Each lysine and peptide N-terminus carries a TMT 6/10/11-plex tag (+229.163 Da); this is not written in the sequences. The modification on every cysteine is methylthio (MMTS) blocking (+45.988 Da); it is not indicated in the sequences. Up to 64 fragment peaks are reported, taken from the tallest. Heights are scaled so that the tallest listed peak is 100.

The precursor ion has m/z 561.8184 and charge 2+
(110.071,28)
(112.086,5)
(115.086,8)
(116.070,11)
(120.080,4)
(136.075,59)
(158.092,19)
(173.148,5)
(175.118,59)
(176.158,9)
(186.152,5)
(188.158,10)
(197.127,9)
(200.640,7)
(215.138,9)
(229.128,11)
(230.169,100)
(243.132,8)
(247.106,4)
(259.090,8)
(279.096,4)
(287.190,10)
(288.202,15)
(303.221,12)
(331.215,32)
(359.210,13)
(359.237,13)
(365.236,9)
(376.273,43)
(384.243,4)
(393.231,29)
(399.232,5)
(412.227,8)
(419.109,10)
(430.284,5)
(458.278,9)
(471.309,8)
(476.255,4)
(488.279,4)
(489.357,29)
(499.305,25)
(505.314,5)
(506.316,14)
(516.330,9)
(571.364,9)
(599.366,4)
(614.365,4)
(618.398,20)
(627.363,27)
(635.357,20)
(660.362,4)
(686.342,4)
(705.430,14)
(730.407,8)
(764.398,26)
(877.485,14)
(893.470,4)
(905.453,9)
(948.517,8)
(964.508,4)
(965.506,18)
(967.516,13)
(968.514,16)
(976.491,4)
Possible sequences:
1) YIEELAR, confident
Modifications: only the fixed ones
Precursor error: -5.4 ppm
Share of listed intensity explained: 43%
Cleavages seen: 6 of 6
Stretches of unproven order: none
Annotation: 230.169 tag ion; 136.075 immonium Y; 175.118 y1; 393.231 b1; 764.398 b4; 635.357 b3; 158.092 y1-NH3; 506.316 b2; 877.485 b5; 359.237 y3; 229.128 y2-NH3; 365.236 a1; 948.517 b6; 730.407 y6; 112.086 immonium R-NH3; 488.279 y4
Probable co-eluting peptide: TPAQYDASELK, 3+, precursor 560.97. Ions: 376.273 y1; 489.357 y2; 499.305 b3; 618.398 y3; 627.363 b4; 705.430 y4; 905.453 b6; 976.491 b7

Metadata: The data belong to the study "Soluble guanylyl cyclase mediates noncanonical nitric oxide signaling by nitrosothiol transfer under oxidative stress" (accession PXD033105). Species listed for the study: Mus musculus and Rattus norvegicus. enzyme=trypsin. The experiment used Q Exactive HF as its mass spectrometer.